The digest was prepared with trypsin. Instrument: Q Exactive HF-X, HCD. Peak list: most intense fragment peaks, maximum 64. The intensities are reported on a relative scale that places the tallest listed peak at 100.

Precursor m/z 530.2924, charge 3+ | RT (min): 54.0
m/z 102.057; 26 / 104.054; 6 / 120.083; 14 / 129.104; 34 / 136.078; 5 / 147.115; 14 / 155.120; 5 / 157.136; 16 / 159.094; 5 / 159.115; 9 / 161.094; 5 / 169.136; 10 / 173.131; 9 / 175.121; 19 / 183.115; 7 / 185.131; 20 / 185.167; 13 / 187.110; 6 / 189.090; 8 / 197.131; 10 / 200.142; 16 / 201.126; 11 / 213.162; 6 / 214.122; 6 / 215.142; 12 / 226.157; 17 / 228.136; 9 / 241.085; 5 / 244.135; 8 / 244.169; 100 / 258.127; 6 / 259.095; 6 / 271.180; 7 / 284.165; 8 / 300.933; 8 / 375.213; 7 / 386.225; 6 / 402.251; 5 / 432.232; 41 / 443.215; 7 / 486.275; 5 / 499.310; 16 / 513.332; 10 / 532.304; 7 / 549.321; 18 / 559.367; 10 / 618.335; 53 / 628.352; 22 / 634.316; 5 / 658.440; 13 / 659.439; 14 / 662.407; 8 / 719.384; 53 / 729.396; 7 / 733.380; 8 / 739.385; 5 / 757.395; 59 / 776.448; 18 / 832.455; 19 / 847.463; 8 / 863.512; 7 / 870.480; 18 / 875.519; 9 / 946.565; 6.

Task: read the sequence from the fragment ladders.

Given a precursor m/z of 530.2924 and a charge of 3+, the neutral mass equals 1587.855 Da.

We read the y series from the C-terminus, starting from water plus a proton (19.018):
y1 147.115: +128.097 = K
y2 244.169: +97.054 = P
y3 375.213: +131.044 = M
y4 432.232: +57.019 = G
y6 618.335: +186.103 = a gap that may be S + V (this step gives no order)
y7 719.384: +101.049 = T
Last y ion to MH+: 869.48 = a gap that this step does not resolve

Start at 1.007 (a proton) and follow the b series from the N-terminus:
b? 386.225: +385.218 = a gap that this step does not resolve
b? 499.310: +113.085 = L/I
b? 628.352: +129.042 = E
b? 757.395: +129.043 = E
b? 870.480: +113.085 = L/I

These steps get as far as [385.218 Da]LEELT[186.103 Da]GMPK, leaving the gaps open. Any L could be I.

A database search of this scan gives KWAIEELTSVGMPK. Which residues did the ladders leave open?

385.218 = KWA (calculated 385.211)
186.103 = SV (calculated 186.100)
Calculated mass 1587.833 Da; observed 1587.855 Da.

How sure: very strong
Fragment matches: imm. E 102.057; imm. M 104.054; y_1-H2O 129.104; y_1 147.115; imm. W 159.094; internal SV-CO 159.115; internal TS-CO 161.094; internal SV 187.110; internal TS 189.090; internal LT-H2O 197.131; internal LT 215.142; y_2-H2O 226.157; internal EE-H2O 241.085; y_2 244.169; internal WA 258.127; internal EE 259.095; y_3 375.213; b_3 386.225; y_4 432.232; b_4 499.310; y_6 618.335; b_5 628.352; y_7 719.384; b_6-H2O 739.385; b_6 757.395; b_7 870.480
Probable second peptide in the scan: LAVNIFINR (2+, m/z 530.33): y_1 175.121; b_2 185.131; y_3 402.251; y_4 549.321; y_5 662.407; y_6 776.448; y_7 875.519